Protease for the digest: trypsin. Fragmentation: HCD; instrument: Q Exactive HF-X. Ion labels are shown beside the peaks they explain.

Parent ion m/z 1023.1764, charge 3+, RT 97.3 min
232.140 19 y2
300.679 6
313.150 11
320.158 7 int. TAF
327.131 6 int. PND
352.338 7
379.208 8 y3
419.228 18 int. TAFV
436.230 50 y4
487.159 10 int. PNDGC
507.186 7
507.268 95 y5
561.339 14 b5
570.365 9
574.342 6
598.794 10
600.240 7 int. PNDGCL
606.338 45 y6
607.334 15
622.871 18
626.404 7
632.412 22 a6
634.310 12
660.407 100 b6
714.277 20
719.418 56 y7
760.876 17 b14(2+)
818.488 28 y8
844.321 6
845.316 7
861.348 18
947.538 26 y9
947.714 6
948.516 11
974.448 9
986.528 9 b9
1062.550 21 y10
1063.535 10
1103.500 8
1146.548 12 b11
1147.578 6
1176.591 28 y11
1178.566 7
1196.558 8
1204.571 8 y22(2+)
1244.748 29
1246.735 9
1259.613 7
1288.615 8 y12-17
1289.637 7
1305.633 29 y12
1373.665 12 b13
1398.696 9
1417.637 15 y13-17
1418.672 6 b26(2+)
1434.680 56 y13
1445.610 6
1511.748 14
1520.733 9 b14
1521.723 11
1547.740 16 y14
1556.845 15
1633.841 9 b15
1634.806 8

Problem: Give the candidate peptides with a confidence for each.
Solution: KITAFVPNDGCLNFIEENDEVLVAGFGR, 99%

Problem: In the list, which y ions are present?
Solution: y2, y3, y4, y5, y6, y7, y8, y9, y10, y11, y12, y13, y14 and y22.

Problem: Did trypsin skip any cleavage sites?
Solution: Cleavage did not occur after K1; the total is 1.